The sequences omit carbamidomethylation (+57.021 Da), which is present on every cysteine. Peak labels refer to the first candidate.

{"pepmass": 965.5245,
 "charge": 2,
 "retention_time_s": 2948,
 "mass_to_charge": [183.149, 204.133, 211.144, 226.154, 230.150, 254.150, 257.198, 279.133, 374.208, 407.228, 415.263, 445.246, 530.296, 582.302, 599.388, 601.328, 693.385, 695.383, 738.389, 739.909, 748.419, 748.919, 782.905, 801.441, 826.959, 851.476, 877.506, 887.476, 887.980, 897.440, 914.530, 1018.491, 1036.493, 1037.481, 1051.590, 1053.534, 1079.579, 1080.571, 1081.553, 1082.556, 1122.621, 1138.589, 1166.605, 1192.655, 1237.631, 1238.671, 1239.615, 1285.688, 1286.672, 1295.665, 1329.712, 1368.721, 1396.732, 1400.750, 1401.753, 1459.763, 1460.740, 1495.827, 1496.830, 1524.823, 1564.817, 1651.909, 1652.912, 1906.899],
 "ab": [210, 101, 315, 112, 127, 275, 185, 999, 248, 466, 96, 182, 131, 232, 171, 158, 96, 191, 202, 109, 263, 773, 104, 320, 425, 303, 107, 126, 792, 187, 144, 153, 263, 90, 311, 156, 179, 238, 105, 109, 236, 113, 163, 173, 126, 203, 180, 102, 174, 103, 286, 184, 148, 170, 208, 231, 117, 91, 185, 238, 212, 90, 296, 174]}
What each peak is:
- y(2) +PY, 279.133
- y(3) +K, 407.228
- y(6) +GTK, 693.385
- y(8) +LA, 877.506
- y(10) +SD, 1079.579
- y(11) +I, 1192.655
- y(12) +H, 1329.712
- y(13) +A, 1400.750
- y(16)^2+ +PLY, 887.476
- b(3) +GVP, 254.150
- b(5) +LY, 530.296
- b(6) +A, 601.328
- b(7) +H, 738.389
- b(8) +I, 851.476
- b(10) +SD, 1053.534
- b(11) +L, 1166.605
- b(16), 1651.909
- a(3), 226.154
- PLY internal, 374.208
- GTKK internal, 415.263
- PLYA internal, 445.246
- PLYAH internal, 582.302
- PLYAHI internal, 695.383
- y(13) iso1, 1401.753
Best hit: GVPLYAHISDLAGTKKPY (almost certain)
Modifications: none | Chemical formula: C90H140N22O25 | Source protein: Enolase (SMACR_00379, A0A8S8ZQ61) | Protein positions: 127-144 | Measured neutral mass: 1929.034 Da | Residues whose order the peaks leave open: G1-V2, L4-Y5, S9-D10, G13-K15, P17-Y18

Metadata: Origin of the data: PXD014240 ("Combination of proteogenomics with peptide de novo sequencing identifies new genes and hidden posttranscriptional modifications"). Taxonomy: Sordaria macrospora. Sample conditions: strain: R19027 (wild type); genotype: wild type; genome: PRJNA391581; material: mycelium; time: 7 days; medium: BMM liquid medium; method: trypsin digestion, pH 8. The proteins had been digested by trypsin.